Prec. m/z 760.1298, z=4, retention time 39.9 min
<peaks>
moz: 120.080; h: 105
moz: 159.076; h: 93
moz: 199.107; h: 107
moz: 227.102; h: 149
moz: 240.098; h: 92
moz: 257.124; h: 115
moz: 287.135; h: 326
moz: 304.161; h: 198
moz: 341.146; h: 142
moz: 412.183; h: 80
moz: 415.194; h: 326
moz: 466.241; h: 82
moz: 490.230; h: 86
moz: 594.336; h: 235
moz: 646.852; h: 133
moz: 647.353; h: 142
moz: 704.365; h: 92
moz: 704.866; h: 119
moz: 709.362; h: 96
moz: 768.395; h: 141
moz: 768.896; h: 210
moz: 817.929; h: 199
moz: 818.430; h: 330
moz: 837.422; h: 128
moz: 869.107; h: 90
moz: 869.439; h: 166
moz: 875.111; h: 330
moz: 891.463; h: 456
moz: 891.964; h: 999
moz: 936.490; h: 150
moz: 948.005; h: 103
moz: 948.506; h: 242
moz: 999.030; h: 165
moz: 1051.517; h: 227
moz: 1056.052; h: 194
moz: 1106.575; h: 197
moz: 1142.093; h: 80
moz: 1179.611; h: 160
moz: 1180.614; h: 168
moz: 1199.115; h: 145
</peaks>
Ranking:
1. TGQQPENATN[Deamidated]TIFVQDIKDVQDKYQR (prob. 0.60)
2. TGQQPENATNTIFVQDIKDVQDKYQR with an M+1 precursor (prob. 0.35)
Organism: Prevotella intermedia
Ions assigned for the leading candidate: 120.080: imm F | 159.076: b2 | 199.107: internal PE-CO | 227.102: internal PE | 257.124: internal QQ | 287.135: b3 | 341.146: internal PEN | 412.183: internal PENA | 415.194: b4 | 466.241: y3 | 490.230: internal FVQD | 594.336: y4 | 646.852: y10^2 | 647.353: y10^2 13C | 704.365: y11^2 | 704.866: y11^2 13C | 709.362: y5 | 768.395: y12^2 | 768.896: y12^2 13C | 817.929: y13^2 | 818.430: y13^2 13C | 837.422: y6 | 875.111: y22^3 | 891.463: y14^2 | 936.490: y7 | 948.005: y15^2 | 1051.517: y8 | 1056.052: y17^2 | 1106.575: y18^2 | 1142.093: y19^2 | 1179.611: y9 | 1180.614: y9 13C | 1199.115: y20^2

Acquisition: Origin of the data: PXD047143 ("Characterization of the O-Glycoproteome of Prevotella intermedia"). The specimen is from Prevotella intermedia ATCC 25611 = DSM 20706. Experimental condition: strain: ATCC 25611. Digestion: trypsin. Tandem mass spectra were obtained on Orbitrap Fusion Lumos.